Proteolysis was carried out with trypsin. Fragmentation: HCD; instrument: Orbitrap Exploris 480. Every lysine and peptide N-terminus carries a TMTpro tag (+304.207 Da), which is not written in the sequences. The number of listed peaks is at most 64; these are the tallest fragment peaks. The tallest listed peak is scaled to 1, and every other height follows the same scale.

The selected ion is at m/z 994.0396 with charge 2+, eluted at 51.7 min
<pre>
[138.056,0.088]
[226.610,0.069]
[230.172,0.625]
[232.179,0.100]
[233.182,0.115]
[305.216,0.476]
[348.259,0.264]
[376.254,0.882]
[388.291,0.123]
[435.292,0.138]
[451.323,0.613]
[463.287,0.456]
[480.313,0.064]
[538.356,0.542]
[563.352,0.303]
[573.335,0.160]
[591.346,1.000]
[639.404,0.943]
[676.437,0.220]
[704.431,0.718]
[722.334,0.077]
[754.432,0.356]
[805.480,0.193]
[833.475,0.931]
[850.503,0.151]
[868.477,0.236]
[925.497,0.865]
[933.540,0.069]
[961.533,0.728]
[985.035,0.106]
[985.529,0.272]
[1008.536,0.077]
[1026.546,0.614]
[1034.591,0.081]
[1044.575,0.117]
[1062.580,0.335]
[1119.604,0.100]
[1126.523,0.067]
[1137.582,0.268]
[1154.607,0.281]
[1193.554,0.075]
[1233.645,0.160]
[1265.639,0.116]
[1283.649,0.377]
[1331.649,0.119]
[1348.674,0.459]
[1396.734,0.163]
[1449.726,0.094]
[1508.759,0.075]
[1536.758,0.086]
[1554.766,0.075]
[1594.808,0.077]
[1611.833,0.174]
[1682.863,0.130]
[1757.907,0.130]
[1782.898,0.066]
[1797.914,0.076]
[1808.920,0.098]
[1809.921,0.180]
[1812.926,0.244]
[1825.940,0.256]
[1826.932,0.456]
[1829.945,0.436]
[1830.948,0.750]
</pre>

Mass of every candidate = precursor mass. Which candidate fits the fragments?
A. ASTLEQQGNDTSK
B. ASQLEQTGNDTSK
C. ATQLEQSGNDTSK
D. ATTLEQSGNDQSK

B - ASQLEQTGNDTSK. Matched b and y fragment ions: 15 for A, 23 for B, 14 for C and 6 for D.

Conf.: 99%
What each peak is: 305.216 tag ion | 348.259 a1 | 376.254 b1 | 435.292 a2 | 451.323 y1 | 463.287 b2 | 538.356 y2 | 563.352 a3 | 573.335 b3-H2O | 591.346 b3 | 639.404 y3 | 676.437 a4 | 704.431 b4 | 754.432 y4 | 805.480 a5 | 833.475 b5 | 868.477 y5 | 925.497 y6 | 933.540 a6 | 961.533 b6 | 985.035 parent-H2O(2+) | 985.529 parent-NH3(2+) | 1008.536 y7-H2O | 1026.546 y7 | 1034.591 a7 | 1044.575 b7-H2O | 1062.580 b7 | 1119.604 b8 | 1137.582 y8-NH3 | 1154.607 y8 | 1233.645 b9 | 1265.639 y9-H2O | 1283.649 y9 | 1331.649 b10-NH3 | 1348.674 b10 | 1396.734 y10 | 1449.726 b11 | 1508.759 a12 | 1536.758 b12 | 1594.808 y12-NH3 | 1611.833 y12